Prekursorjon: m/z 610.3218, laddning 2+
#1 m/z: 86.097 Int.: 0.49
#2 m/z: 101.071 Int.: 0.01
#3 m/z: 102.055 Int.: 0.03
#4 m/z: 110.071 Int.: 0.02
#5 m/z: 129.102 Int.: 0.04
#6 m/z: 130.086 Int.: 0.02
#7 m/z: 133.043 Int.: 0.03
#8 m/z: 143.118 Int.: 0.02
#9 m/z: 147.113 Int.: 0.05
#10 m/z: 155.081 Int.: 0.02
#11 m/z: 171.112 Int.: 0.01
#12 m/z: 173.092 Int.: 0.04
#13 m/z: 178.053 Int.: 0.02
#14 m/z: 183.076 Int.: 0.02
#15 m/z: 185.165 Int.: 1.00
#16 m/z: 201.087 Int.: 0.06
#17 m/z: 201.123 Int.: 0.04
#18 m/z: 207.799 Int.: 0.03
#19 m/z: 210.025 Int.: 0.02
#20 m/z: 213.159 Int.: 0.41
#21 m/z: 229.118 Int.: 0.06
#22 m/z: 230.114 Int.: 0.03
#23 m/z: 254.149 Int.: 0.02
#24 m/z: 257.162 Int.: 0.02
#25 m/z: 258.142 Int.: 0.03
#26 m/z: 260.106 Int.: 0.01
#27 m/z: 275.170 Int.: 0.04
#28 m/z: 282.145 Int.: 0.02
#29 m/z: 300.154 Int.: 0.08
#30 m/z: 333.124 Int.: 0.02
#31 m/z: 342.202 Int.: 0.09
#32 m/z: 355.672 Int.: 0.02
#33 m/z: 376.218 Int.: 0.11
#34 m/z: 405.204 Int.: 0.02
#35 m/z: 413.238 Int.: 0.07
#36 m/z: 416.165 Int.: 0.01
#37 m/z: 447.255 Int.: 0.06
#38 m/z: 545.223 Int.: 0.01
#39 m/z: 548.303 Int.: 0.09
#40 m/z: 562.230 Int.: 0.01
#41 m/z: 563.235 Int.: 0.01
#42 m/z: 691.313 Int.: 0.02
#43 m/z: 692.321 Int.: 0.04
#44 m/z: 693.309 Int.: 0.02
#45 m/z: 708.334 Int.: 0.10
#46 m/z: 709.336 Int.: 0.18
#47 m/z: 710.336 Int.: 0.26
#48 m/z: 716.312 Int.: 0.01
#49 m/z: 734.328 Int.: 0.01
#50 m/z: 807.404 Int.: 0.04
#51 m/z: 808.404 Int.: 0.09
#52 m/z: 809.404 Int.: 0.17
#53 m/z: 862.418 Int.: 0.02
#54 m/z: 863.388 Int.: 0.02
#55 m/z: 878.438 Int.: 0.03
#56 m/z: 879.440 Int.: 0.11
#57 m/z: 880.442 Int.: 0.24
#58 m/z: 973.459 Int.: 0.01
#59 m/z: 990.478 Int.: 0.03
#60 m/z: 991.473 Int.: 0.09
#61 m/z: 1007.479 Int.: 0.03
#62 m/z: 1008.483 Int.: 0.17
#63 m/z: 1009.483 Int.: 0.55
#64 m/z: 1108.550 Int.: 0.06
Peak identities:
147.113 → y1 +K
275.170 → y2 +Q
376.218 → y3 +T
447.255 → y4 +A
548.303 → y5 +T
708.334 → y6 +C(cam)
807.404 → y7 +V
878.438 → y8 +A
1007.479 → y9 +E
213.159 → b2 +LV
342.202 → b3 +E
413.238 → b4 +A
129.102 → y1-H2O
130.086 → y1-NH3
257.162 → y2-H2O
258.142 → y2-NH3
691.313 → y6-NH3
185.165 → a2
143.118 → internal-AV-CO
155.081 → internal-TA-H2O
171.112 → internal-AV
173.092 → internal-TA
183.076 → internal-EA-H2O
201.087 → internal-EA
201.123 → internal-VE-CO
229.118 → internal-VE
230.114 → internal-TQ
260.106 → internal-VC(cam)
282.145 → internal-VEA-H2O
300.154 → internal-VEA
333.124 → internal-C(cam)TA
86.097 → Imm-L/I
101.071 → Imm-Q
102.055 → Imm-E
133.043 → Imm-C(cam)
Suggested sequence: LVEAVC(cam)TATQK, very strong
Formula: C51H90N14O18S
Calculated mass: 1218.6278 Da
Precursor mass error: +1.0 ppm
Protein's organism: Amycolatopsis mediterranei
Residues whose order the peaks leave open: L1-V2

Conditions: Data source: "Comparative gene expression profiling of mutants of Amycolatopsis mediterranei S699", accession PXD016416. Taxonomy: Amycolatopsis mediterranei S699. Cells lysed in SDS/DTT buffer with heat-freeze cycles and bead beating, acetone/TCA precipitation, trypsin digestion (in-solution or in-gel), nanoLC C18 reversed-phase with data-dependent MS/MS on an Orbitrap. Experimental condition: material: cells. Digested with trypsin. Analysis was carried out on Q Exactive.